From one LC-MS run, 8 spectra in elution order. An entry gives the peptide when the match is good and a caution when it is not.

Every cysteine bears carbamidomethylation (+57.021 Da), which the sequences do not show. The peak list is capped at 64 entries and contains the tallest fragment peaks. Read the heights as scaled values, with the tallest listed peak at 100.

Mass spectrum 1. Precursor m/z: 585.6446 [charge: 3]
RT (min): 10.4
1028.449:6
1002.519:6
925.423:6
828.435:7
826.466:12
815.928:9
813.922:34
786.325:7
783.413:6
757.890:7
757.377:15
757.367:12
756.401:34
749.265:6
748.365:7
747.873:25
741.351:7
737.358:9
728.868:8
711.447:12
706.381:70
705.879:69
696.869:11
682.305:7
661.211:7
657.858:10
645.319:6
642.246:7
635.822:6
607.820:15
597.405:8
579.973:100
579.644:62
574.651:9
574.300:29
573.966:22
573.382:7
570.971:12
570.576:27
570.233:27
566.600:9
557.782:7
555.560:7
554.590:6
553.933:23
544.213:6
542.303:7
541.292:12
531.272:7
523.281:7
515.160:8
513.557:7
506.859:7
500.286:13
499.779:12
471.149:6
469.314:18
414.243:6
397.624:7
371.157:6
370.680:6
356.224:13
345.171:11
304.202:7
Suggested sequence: no peptide assigned

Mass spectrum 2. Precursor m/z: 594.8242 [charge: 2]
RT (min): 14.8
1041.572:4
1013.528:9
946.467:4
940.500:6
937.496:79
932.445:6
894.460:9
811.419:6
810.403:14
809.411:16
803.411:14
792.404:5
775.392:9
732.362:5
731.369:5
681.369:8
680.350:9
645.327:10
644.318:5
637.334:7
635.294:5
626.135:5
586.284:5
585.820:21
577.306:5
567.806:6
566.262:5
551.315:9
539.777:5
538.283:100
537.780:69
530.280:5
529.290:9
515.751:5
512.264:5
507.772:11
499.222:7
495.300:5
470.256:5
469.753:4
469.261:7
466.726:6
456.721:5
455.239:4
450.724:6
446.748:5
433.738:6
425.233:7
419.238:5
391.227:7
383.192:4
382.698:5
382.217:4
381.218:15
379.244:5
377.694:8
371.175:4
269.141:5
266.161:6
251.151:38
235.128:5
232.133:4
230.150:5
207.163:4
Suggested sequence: no peptide assigned

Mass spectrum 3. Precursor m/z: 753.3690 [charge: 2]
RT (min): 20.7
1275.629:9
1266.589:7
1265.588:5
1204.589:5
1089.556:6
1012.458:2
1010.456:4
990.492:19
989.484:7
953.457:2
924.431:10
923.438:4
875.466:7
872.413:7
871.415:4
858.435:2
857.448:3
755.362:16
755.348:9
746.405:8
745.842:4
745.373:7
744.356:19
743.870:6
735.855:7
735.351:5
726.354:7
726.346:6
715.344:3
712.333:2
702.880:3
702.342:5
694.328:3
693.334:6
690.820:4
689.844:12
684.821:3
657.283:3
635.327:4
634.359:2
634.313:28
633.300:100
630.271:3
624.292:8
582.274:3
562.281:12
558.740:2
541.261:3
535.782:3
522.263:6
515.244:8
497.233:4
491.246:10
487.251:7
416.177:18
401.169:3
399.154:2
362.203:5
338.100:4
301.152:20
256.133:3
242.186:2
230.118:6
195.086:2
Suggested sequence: unassigned
Several fragments fit a peptide of similar m/z: TQADVDQLAAETNK [z=2] - 301.152 is b3, 362.203 is y3, 416.177 is b4, 491.246 is y4, 515.244 is b5, 562.281 is y5, 630.271 is b6, 746.405 is y7, 871.415 is b8, 989.484 is y9

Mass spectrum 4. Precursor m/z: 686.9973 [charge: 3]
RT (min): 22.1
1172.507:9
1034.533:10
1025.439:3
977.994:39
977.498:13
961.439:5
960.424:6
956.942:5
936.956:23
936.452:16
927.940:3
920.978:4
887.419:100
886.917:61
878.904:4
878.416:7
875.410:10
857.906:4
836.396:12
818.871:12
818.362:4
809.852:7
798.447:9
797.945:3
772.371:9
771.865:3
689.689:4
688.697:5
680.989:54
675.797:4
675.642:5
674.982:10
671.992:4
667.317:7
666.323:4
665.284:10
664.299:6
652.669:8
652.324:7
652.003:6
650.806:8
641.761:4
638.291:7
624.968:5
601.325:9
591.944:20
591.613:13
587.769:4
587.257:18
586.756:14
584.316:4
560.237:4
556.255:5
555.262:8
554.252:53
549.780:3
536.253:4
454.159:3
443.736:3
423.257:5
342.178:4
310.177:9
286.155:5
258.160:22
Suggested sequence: no confident match

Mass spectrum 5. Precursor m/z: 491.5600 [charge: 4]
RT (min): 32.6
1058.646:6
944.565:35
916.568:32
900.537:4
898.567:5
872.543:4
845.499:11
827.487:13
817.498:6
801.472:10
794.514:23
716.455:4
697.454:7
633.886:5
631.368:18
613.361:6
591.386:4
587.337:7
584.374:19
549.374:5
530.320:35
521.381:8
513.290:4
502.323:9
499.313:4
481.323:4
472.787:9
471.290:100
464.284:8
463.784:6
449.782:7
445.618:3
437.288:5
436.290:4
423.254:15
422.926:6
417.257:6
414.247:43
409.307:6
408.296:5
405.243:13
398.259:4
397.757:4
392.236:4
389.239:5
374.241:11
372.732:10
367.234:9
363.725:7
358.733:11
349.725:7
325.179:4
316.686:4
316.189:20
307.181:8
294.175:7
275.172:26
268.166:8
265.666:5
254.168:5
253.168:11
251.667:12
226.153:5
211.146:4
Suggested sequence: unidentified

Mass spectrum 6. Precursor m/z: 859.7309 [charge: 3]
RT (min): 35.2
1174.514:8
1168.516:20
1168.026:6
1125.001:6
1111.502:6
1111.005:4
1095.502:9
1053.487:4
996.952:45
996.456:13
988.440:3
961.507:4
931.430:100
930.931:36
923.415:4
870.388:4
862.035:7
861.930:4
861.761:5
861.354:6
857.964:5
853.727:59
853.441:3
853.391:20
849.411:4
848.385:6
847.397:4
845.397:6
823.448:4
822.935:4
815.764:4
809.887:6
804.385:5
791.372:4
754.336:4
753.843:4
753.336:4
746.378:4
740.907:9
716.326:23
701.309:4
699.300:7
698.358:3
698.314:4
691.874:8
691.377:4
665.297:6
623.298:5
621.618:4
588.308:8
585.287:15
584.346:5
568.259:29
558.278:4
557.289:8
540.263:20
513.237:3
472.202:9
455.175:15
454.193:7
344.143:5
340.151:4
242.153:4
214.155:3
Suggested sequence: unassigned

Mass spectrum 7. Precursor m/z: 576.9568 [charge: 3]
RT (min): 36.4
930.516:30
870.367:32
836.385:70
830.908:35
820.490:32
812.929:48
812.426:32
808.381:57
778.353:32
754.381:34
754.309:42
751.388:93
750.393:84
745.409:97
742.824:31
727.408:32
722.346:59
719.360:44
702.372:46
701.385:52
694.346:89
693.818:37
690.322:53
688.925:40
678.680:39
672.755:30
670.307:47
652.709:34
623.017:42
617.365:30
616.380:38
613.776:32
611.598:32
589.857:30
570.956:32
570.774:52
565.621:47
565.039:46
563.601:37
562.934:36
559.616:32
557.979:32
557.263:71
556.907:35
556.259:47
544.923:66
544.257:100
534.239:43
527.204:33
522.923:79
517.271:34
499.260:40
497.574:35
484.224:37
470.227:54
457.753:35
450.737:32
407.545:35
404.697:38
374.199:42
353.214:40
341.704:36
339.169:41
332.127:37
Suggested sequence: unassigned

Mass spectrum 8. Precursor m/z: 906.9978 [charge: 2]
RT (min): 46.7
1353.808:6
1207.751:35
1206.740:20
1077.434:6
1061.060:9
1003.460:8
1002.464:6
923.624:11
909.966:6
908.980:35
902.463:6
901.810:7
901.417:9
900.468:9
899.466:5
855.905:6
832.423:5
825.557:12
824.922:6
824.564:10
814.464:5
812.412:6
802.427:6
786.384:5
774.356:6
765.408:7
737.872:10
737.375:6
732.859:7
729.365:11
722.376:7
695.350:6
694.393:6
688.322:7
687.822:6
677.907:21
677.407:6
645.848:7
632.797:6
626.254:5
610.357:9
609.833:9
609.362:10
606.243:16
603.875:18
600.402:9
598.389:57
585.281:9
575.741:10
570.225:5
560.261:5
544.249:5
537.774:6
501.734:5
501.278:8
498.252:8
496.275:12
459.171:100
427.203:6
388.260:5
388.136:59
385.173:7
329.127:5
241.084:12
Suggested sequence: not identified

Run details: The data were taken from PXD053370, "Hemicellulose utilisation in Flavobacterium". Sample organism: Flavobacterium sp. F52. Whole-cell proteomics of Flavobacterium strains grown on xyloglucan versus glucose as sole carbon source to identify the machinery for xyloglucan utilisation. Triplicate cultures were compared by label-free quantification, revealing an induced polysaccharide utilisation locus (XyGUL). Conditions of this sample: strain: DSM2064 (UW101); material: whole cells; medium: minimal A medium with xyloglucan. The protease used was trypsin. The instrument was Orbitrap Fusion.